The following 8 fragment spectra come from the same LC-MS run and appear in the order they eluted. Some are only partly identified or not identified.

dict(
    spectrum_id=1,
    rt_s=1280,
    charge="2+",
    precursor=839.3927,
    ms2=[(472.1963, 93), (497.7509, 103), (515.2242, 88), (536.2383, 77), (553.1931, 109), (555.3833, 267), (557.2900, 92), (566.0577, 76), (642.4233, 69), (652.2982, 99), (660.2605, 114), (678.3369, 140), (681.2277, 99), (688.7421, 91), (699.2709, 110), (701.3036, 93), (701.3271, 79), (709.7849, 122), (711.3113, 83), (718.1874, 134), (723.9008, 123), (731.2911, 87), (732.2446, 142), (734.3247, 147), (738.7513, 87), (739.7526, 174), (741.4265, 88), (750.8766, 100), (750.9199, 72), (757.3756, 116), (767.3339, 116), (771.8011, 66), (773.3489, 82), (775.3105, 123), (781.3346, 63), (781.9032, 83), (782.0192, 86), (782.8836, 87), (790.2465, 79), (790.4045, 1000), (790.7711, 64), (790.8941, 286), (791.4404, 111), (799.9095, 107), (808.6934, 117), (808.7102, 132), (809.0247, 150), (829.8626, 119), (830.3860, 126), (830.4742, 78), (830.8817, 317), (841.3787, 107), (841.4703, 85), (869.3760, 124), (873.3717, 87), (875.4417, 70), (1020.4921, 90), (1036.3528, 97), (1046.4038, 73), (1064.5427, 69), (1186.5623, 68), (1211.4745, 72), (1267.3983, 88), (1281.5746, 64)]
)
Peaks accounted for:
y5 555.3833
b7 869.3760
b11(2+) 660.2605
b12(2+) 709.7849
b9-H2O(2+) 553.1931
precursor-H3PO4(2+) 790.4045
precursor-H2O(2+) 830.3860
precursor-NH3(2+) 830.8817
Candidate sequences: {"RRTNS(ph)SSSS(ph)PVVLK": "speculative, 10%", "RRTNSS(ph)SSS(ph)PVVLK": "speculative, 10%", "RRTNS(ph)SSS(ph)SPVVLK": "speculative, 10%", "RRTNSS(ph)SS(ph)SPVVLK": "speculative, 5%"}
Localization is not certain.

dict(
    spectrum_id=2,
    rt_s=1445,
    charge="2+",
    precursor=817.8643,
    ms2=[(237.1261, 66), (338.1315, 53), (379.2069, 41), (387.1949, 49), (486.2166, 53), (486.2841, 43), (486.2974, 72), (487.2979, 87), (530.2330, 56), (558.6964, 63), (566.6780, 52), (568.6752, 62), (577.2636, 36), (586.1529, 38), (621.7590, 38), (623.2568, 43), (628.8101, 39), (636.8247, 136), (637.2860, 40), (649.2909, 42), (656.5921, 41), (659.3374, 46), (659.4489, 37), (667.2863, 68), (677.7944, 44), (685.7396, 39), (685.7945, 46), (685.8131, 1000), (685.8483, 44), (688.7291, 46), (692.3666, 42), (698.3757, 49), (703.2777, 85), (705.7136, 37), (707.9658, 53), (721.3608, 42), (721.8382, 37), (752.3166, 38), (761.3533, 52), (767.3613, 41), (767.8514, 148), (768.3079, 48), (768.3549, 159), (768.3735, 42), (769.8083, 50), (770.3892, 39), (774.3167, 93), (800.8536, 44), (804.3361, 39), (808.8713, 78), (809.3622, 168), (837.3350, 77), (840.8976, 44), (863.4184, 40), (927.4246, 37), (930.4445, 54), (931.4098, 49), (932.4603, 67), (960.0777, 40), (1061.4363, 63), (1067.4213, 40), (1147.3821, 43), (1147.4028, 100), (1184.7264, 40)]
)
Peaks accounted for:
y6 703.2777
y7 774.3167
y12(2+) 637.2860
y13(2+) 685.8131
b5 577.2636
b9 932.4603
y13-H3PO4(2+) 636.8247
a2 237.1261
precursor-H2O(2+) 808.8713
precursor-NH3(2+) 809.3622
Candidate sequences: {"YTPSQQGVAFNS(ph)GAK": "good, 90%"}
Modifications: phosphorylation on S12; Elemental formula: C68H104N19O26P; Share of listed intensity explained: 38%; Organism: Homo sapiens; Stretches of unproven order: Y1-T2, S4-Q5, Q6-V8, F10-K15

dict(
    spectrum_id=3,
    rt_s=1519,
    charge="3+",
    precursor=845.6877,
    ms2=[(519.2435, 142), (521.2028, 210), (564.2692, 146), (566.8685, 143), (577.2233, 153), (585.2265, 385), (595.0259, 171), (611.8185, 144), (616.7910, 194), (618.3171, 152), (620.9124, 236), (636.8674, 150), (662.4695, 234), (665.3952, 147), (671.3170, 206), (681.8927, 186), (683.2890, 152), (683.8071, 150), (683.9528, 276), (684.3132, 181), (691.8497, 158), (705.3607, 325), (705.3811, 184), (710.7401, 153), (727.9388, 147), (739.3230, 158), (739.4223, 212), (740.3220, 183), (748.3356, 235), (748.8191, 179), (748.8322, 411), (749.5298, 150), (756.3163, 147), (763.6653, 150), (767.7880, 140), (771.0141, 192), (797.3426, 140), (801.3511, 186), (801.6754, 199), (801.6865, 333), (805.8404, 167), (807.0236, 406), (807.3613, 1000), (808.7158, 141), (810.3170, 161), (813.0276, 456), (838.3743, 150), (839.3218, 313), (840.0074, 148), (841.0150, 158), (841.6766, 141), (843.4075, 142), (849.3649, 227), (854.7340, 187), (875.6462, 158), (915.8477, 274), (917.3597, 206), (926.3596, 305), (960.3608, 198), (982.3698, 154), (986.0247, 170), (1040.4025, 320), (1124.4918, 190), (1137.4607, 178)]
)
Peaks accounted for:
y5 564.2692
y7 839.3218
y8 926.3596
y9 1040.4025
y10(2+) 585.2265
y12(2+) 683.2890
y14(2+) 810.3170
y17(2+) 915.8477
b5 618.3171
b6 705.3607
b13(2+) 683.8071
b14(2+) 748.3356
b21(2+) 1137.4607
b11-NH3(2+) 577.2233
b14-H2O(2+) 739.3230
precursor-H3PO4(3+) 813.0276
precursor-NH3(3+) 840.0074
b13(2+) iso1 684.3132
b14(2+) iso1 748.8322
Candidate sequences: {"KLDFNSPGGSS(ph)PVENSDC(cam)STNSR": "tentative, 60%", "KLDFNSPGGS(ph)SPVENSDC(cam)STNSR": "speculative, 25%", "KLDFNS(ph)PGGSSPVENSDC(cam)STNSR": "speculative, 5%"}
Localization is not certain.
Organism: Homo sapiens

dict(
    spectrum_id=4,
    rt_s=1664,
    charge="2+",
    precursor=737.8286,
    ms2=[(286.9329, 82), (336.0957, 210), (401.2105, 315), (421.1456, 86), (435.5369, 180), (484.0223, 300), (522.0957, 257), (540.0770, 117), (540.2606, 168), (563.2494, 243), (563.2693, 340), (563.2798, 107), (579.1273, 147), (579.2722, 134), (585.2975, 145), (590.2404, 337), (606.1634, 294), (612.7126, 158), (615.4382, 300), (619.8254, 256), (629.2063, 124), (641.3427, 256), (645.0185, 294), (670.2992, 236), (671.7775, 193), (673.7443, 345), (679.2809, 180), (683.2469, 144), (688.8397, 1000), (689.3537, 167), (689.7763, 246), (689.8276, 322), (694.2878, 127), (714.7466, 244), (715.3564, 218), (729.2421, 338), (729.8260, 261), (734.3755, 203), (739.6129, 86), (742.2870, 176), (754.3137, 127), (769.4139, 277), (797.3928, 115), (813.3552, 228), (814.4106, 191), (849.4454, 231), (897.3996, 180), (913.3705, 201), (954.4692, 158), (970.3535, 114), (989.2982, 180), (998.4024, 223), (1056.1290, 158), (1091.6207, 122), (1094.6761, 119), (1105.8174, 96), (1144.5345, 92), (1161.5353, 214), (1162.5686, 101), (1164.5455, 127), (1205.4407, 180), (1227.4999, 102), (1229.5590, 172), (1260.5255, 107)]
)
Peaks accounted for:
y5 563.2693
b5 629.2063
b6 742.2870
b11 1227.4999
y7-H2O 715.3564
y11-H3PO4 1161.5353
b8-H3PO4 814.4106
precursor-H3PO4(2+) 688.8397
Candidate sequences: {"SKS(ph)MDLGIADETK": "fair, 80%", "S(ph)KSMDLGIADETK": "speculative, 10%"}
Localization is not certain.
Organism: Homo sapiens

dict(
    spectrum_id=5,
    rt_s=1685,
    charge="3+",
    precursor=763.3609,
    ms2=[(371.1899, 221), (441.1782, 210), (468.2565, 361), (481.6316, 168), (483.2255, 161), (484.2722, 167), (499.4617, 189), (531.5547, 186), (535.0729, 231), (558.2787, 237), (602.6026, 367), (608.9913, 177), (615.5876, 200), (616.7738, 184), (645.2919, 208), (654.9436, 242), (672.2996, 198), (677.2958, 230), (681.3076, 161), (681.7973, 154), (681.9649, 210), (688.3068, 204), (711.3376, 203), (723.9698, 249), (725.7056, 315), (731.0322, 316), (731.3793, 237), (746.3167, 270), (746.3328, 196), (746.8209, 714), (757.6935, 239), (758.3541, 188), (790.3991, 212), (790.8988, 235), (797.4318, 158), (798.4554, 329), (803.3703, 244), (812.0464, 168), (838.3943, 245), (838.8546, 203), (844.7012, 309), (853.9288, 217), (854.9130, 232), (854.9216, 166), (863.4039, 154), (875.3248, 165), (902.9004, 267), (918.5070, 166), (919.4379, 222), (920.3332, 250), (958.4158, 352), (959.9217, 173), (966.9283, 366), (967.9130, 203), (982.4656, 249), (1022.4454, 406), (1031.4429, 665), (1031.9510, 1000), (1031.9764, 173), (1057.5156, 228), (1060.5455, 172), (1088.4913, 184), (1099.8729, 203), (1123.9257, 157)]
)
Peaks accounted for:
y4 468.2565
y12(2+) 746.3167
y14(2+) 838.3943
y15(2+) 902.9004
y16(2+) 966.9283
y17(2+) 1031.4429
b4 484.2722
b7 797.4318
b9 1057.5156
y8-NH3 958.4158
y15-H3PO4(2+) 853.9288
y17-H3PO4(2+) 982.4656
y17-H2O(2+) 1022.4454
precursor-NH3(3+) 757.6935
int. LEQ 371.1899
y17(2+) iso1 1031.9510
Candidate sequences: {"LLEQEALMEQQDPKS(ph)PSHK": "good, 90%"}
Modifications: phosphorylation on S15; Elemental formula: C94H155N26O36PS; Share of listed intensity explained: 34%; Organism: Homo sapiens; Stretches of unproven order: A6-L7, M8-E9, Q10-S15, P16-K19

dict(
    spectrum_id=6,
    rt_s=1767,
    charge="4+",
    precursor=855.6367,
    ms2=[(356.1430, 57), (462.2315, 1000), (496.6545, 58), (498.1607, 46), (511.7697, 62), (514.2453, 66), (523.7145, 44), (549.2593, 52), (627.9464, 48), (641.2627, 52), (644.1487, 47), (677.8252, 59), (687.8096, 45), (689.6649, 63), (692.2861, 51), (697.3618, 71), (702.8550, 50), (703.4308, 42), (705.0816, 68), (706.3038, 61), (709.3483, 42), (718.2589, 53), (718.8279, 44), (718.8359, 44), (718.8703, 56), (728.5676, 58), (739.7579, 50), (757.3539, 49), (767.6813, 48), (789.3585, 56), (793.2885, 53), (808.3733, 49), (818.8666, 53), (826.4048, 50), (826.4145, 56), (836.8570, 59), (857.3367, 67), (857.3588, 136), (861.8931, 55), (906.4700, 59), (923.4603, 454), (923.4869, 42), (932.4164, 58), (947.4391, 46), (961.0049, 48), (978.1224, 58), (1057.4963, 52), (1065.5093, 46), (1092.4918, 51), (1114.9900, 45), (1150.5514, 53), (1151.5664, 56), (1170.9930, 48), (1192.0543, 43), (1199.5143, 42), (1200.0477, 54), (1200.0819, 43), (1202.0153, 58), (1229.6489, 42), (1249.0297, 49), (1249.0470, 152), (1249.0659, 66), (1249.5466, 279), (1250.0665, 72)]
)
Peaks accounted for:
y6 697.3618
y7 826.4048
y8 923.4603
y8(2+) 462.2315
y9(2+) 511.7697
y18(2+) 947.4391
b23(2+) 1170.9930
b24(2+) 1199.5143
b25(2+) 1249.0470
y15-NH3(2+) 757.3539
y20-NH3(2+) 1065.5093
y24-H3PO4(2+) 1229.6489
b14-H2O(2+) 706.3038
b22-H3PO4(2+) 1057.4963
b25-H3PO4(2+) 1200.0477
int. PEE 356.1430
b25(2+) iso1 1249.5466
Candidate sequences: {"GTEPS(ph)PGGTPQPSRPVS(ph)PAGPPEGVPEEAQPPR": "speculative, 30%", "GTEPS(ph)PGGT(ph)PQPSRPVSPAGPPEGVPEEAQPPR": "speculative, 20%", "GTEPS(ph)PGGTPQPS(ph)RPVSPAGPPEGVPEEAQPPR": "speculative, 10%", "GTEPSPGGT(ph)PQPSRPVS(ph)PAGPPEGVPEEAQPPR": "speculative, 10%"}
Localization is not certain.

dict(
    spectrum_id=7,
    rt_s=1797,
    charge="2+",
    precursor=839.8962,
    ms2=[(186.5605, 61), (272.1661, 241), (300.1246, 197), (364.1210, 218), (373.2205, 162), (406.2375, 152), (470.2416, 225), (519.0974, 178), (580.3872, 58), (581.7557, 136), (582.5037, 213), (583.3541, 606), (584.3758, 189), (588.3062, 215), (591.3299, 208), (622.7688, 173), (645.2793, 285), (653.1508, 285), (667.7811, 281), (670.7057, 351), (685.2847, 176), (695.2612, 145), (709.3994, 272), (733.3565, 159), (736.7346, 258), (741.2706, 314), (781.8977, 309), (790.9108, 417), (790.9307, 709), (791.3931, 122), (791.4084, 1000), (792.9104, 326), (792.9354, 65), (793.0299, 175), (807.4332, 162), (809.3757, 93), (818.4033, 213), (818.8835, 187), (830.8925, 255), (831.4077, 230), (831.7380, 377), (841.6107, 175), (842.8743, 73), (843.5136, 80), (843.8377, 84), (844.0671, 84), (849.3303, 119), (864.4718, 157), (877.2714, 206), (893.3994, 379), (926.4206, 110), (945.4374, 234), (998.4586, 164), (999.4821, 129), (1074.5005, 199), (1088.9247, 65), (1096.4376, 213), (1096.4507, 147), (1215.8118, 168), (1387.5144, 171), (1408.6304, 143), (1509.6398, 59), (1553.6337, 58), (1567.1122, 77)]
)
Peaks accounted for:
y3 373.2205
y5 583.3541
y8 864.4718
y11(2+) 645.2793
b9 1096.4376
y7-H2O 709.3994
b5-H3PO4 588.3062
b9-H3PO4 998.4586
precursor-H3PO4(2+) 790.9108
precursor-H2O(2+) 830.8925
Candidate sequences: {"IYLES(ph)EHGSPLTPR": "fair, 65%", "IYLESEHGS(ph)PLTPR": "speculative, 20%"}
Localization is not certain.
Organism: Homo sapiens

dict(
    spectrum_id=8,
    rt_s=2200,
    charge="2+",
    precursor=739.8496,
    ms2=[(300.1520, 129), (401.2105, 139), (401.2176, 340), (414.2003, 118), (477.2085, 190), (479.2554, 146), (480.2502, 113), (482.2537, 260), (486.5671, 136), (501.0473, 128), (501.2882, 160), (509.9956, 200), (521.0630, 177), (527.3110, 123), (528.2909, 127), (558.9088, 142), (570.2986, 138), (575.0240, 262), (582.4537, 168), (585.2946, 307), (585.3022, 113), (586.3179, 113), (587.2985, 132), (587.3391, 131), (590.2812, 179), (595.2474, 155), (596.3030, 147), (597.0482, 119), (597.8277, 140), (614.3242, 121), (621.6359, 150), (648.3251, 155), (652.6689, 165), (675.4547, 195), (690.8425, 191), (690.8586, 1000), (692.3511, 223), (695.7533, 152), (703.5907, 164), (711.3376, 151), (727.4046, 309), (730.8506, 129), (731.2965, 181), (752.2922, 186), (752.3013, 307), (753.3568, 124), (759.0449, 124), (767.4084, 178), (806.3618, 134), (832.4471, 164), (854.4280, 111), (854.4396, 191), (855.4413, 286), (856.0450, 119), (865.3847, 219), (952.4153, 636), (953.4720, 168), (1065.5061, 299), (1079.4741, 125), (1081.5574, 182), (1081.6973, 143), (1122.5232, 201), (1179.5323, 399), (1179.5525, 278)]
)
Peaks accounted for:
y3 401.2176
y5 585.3022
y6 752.3013
y7 865.3847
y8 952.4153
y9 1065.5061
y10 1122.5232
y11 1179.5323
y11(2+) 590.2812
y13(2+) 711.3376
b3 300.1520
b5 414.2003
b7 614.3242
b8 727.4046
y7-H3PO4 767.4084
y8-H3PO4 854.4396
y11-H3PO4 1081.5574
y12-H3PO4(2+) 597.8277
b7-H2O 596.3030
precursor-H3PO4(2+) 690.8586
precursor-H2O(2+) 730.8506
Candidate sequences: {"GEIGGLSLS(ph)PSPER": "good, 90%", "GEIGGLSLSPS(ph)PER": "speculative, 5%"}
Localization is not certain.
Modifications: phosphorylation on S9; Elemental formula: C59H100N17O25P; Share of listed intensity explained: 44%; Organism: Homo sapiens; Stretches of unproven order: E2-I3, P10-S11, P12-R14

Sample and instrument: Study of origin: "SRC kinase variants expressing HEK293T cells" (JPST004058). Organism: Homo sapiens. Recorded for this sample: strain: HEK293T; material: cell lysate; extract: TiO2 phosphopeptide enrichment. Digest: trypsin.